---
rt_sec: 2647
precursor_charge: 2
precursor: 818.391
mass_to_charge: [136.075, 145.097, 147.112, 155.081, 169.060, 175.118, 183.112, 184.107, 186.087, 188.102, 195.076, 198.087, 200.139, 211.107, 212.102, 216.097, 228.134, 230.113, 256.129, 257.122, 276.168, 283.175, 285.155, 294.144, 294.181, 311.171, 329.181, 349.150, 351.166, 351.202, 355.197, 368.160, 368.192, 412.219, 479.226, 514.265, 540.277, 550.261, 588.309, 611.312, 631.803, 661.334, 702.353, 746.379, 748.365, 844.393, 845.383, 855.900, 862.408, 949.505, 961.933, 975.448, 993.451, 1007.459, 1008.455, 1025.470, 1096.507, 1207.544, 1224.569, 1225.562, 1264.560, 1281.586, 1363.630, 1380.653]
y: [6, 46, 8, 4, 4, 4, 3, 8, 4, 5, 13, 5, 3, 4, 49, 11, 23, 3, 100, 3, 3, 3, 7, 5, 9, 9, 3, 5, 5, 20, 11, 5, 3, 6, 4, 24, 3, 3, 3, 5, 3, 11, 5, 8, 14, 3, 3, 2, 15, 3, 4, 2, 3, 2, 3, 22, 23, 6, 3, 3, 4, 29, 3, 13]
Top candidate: [Delta:H(2)C(2)]-TQVGQAYNSFYGFK
Chance of being right: 85%
Next best: anything else (confidence 15%)
PTMs: an acetaldehyde adduct on the N-terminus | Share of listed intensity explained: 63% | Backbone bonds with an ion: 12 of 13 | Observed mass: 1634.767 Da | Order not fixed by the main ion series: T1-Q2
Peak labels:
b2+: 256.129
y11+: 1281.586
y4+: 514.265
a2+: 228.134
y9+: 1096.507
y8+: 1025.470
y3+: 351.202
y7+: 862.408
y6+: 748.365
y12+: 1380.653
y5+: 661.334
b3+: 355.197
y2+: 294.181
y1+: 147.112
int QVG: 285.155
imm. Y: 136.075
b4+: 412.219
y10-NH3+: 1207.544
int FYG: 368.160
int AYN: 349.150
b6+: 611.312
int GQ: 186.087
y11-NH3+: 1264.560
y10+ 13C: 1225.562
b5+: 540.277
y12-NH3+: 1363.630
y7-NH3+: 845.383
int GQA: 257.122
y10+: 1224.569
y2-H2O+: 276.168
y7-H2O+: 844.393
b9+: 975.448
y8-H2O+: 1007.459

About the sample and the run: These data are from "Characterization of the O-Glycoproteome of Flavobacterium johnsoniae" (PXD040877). The sample was sourced from Flavobacterium johnsoniae UW101. Recorded for this sample: strain: UW101; extract: SDS-PAGE gel bands, trypsin digest. The enzyme used for digestion was trypsin. Instrument for these spectra: Orbitrap Fusion Lumos.